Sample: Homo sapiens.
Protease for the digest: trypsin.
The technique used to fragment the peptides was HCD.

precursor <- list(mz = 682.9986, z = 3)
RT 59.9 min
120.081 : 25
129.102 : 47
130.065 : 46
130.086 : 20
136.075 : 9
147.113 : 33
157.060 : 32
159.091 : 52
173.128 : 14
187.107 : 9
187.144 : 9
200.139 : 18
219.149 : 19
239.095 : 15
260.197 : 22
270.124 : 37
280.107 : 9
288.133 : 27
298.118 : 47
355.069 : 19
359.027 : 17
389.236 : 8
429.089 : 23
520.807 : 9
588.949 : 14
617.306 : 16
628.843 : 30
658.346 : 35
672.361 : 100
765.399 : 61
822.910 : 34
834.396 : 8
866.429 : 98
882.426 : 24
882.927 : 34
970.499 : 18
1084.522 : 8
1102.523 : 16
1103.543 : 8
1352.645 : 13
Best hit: EWSDWSSELRIPGDELK
Reliability: 0.99
Alternative assignments: n/a
Modified residues: none
Molecular formula: C91H135N23O31
Calculated mass: 2045.9694 Da
Precursor error: +2.2 ppm
Share of listed intensity explained: 57%
Bond coverage: 10 of 16
Protein match: E3 ubiquitin-protein ligase HERC2 (HERC2, O95714)
Residues: 3672-3688
Protein's organism: Homo sapiens
Fragment annotation: 672.361 = y(12)++, 866.429 = y(15)++, 765.399 = y(13)++, 159.091 = immonium W, 298.118 = b(2)-H2O, 129.102 = y(1)-H2O, 658.346 = y(6), 822.910 = y(14)++, 147.113 = y(1), 628.843 = y(11)++, 288.133 = a(2), 260.197 = y(2), 130.086 = y(1)-NH3, 520.807 = y(9)++, 389.236 = y(3)